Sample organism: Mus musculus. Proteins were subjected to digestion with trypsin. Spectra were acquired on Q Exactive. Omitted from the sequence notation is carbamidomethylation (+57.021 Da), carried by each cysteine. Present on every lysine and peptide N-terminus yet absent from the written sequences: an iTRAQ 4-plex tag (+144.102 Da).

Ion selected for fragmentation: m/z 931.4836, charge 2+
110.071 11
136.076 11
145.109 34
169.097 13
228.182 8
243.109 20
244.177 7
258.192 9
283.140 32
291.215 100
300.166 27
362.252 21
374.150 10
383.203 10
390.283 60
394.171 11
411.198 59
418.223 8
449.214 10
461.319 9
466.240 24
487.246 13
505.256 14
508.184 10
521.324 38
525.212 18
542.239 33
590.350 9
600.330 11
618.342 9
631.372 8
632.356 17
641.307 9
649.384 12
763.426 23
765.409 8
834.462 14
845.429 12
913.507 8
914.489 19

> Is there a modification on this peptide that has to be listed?
Modifications to report: none.

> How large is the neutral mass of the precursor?
1860.953 Da, calculated as (m/z − 1.00728) × 2.

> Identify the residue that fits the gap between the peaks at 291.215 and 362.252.
For a gap of 71.037, the match is alanine (A), with residue mass 71.037.

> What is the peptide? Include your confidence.
LCSLFYTNEEVAK, 99%

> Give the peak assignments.
136.076	imm(Y)
145.109	whole tag
258.192	b1
291.215	y1
362.252	y2
418.223	b2
461.319	y3
487.246	b3-H2O
505.256	b3
600.330	b4-H2O
618.342	b4
765.409	b5